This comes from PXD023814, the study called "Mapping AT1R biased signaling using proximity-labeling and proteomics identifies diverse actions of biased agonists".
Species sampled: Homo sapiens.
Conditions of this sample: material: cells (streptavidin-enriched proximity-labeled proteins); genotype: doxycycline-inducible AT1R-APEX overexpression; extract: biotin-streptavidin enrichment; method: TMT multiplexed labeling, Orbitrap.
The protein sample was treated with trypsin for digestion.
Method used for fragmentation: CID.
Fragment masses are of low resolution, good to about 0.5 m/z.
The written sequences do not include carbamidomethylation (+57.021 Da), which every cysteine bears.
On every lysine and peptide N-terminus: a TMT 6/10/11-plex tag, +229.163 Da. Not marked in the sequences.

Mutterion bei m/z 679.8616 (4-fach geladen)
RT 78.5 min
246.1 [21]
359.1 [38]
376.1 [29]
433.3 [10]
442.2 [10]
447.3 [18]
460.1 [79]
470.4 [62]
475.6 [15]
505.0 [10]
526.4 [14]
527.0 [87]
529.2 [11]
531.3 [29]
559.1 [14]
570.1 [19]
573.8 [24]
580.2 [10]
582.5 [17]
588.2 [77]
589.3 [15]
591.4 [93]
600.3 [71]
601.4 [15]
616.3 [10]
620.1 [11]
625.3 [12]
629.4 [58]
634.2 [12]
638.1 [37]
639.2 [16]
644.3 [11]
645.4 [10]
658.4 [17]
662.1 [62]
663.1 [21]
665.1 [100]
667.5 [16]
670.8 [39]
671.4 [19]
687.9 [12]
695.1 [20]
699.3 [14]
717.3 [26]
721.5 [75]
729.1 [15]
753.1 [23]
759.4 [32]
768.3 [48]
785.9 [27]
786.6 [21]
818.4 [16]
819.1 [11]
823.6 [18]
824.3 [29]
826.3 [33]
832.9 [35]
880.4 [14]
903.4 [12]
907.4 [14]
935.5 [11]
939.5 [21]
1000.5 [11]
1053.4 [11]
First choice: VLSAPELLEFLEDQGEEGATLAR
How sure: very high, 99%
Molecular formula: C117[13C]4H195N28[15N]O41
Monoisotopic mass: 2715.4170 Da
Mass error: +0.1 ppm
Explained intensity: 43%
Bonds covered: 16 of 22
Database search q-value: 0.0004
Source protein: 1-phosphatidylinositol 4,5-bisphosphate phosphodiesterase delta-3 (PLCD3, Q8N3E9)
Protein positions: 269-291
Residues the ladder does not order: V1-S3, P5-E6, D13-Q14, G15-E16, A22-R23
Assigned peaks: 246.1 [y2], 359.1 [y3], 442.2 [b2 or y4-H2O], 460.1 [y4], 529.2 [b3], 531.3 [y5], 573.8 [y11^2], 588.2 [y6], 589.3 [y6 isotope], 600.3 [b4], 601.4 [b4 isotope], 638.1 [y12^2], 695.1 [y13^2], 699.3 [y7-H2O], 717.3 [y7], 721.5 [b11^2], 768.3 [y14^2], 785.9 [b12^2], 826.3 [b6], 832.9 [y15^2], 903.4 [y9], 907.4 [b14^2], 939.5 [b7], 1000.5 [b16^2]